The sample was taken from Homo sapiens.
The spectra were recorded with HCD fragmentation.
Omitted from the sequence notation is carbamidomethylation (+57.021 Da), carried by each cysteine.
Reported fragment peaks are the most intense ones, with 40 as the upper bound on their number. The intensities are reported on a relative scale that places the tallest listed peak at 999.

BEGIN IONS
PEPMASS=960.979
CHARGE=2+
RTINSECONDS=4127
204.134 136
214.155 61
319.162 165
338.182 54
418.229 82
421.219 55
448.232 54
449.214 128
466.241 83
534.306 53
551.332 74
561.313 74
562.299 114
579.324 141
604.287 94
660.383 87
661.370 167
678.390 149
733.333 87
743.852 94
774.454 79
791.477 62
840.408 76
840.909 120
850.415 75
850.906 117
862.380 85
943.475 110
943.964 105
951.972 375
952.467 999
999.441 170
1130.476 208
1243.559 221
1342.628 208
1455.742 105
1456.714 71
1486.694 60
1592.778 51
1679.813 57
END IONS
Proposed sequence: QISHLVIMHEEGEVDGK (confidence 99%)
Chemical formula: C82H133N23O28S
Theoretical neutral mass: 1919.9411 Da
Explained intensity: 91%
Backbone bonds with an ion: 13 of 16
Protein: Vinculin (VCL, P18206)
Measured neutral mass: 1919.943 Da
What each peak is: y2 = 204.13, a2 = 214.16, y3 = 319.16, internal ISH = 338.18, y4 = 418.23, b4-H2O = 448.23, b4-NH3 = 449.21, b4 = 466.24, a5 = 551.33, b5-H2O = 561.31, b5-NH3 = 562.30, b5 = 579.32, y6 = 604.29, b6-H2O = 660.38, b6-NH3 = 661.37, b6 = 678.39, y7 = 733.33, b13-NH3 2+ = 743.85, b7-NH3 = 774.45, b7 = 791.48, y15 2+ = 840.41, y15 2+ 13C = 840.91, b15-H2O 2+ = 850.42, b15-NH3 2+ = 850.91, y8 = 862.38, precursor-H2O 2+ = 951.97, precursor-NH3 2+ = 952.47, y9 = 999.44, y10 = 1130.48, y11 = 1243.56, y12 = 1342.63, b13-NH3 = 1486.69, y14 = 1592.78, y15 = 1679.81